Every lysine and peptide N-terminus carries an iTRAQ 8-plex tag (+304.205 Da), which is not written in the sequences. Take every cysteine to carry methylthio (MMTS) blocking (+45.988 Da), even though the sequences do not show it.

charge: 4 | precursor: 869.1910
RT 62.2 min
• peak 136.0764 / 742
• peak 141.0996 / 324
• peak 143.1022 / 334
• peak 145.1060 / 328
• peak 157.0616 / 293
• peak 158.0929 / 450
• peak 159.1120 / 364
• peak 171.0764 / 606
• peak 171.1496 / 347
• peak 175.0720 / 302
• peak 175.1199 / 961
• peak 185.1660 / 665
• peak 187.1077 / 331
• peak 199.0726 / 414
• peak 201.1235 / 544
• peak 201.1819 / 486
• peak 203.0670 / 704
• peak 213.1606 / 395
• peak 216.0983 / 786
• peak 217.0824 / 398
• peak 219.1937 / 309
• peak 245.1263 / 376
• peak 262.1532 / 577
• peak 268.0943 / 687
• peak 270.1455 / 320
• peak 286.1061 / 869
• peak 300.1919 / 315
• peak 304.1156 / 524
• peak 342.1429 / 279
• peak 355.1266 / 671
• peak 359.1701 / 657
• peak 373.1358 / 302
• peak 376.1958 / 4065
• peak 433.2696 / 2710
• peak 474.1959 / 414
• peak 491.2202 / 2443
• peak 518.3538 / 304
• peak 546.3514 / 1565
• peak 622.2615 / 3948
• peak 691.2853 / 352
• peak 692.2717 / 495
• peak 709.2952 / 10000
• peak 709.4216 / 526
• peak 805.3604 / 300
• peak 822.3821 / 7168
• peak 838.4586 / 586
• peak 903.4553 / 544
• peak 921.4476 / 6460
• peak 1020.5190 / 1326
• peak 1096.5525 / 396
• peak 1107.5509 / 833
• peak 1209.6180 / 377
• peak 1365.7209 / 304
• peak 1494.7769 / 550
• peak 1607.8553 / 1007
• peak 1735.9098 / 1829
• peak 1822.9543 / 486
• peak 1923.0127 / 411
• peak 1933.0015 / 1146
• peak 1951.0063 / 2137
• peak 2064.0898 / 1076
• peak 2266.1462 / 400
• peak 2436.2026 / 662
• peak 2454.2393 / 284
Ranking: {"QLYEEEIRELQSQISDTSVVLSMDNSR": "99%"}
Formula: C139[13C]7H241N40[15N]O54S; Calculated mass: 3472.7298 Da; Precursor error: +1.5 ppm; Cleavages seen: 24 of 26; Precursor neutral mass: 3472.735 Da
Fragment annotation: y1 +R (175.1199), y2 +S (262.1532), y3 +N (376.1958), y4 +D (491.2202), y5 +M (622.2615), y6 +S (709.2952), y7 +L (822.3821), y8 +V (921.4476), y9 +V (1020.5190), y10 +S (1107.5509), b1 +Q (433.2696), b2 +L (546.3514), b3 +Y (709.4216), b4 +E (838.4586), b6 +EE (1096.5525), b7 +I (1209.6180), b8 +R (1365.7209), b9 +E (1494.7769), b10 +L (1607.8553), b11 +Q (1735.9098), b12 +S (1822.9543), b13 +Q (1951.0063), b14 +I (2064.0898), b16 +SD (2266.1462), b18 +TS (2454.2393), y1-NH3 (158.0929), y2-NH3 (245.1263), y3-NH3 (359.1701), y4-NH3 (474.1959), y6-H2O (691.2853), y6-NH3 (692.2717), y7-NH3 (805.3604), b12-NH3²⁺ (903.4553), b13-H2O (1933.0015), b18-H2O (2436.2026), a2 (518.3538), a13 (1923.0127), int SV-CO (159.1120), int SD-CO (175.0720), int VL-CO (185.1660), int SV (187.1077), int DT-H2O (199.0726), int IS (201.1235), int SD (203.0670), int VL (213.1606), int QS (216.0983), int DT (217.0824), int SDT-H2O (286.1061), int VLS (300.1919), int SDT (304.1156), imm(Y) (136.0764)

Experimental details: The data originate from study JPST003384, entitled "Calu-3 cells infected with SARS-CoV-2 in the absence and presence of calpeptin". Biological source: Homo sapiens. Experimental condition: strain: Calu-3; material: cells. Proteins were digested with trypsin. The peptides were measured on TripleTOF 5600.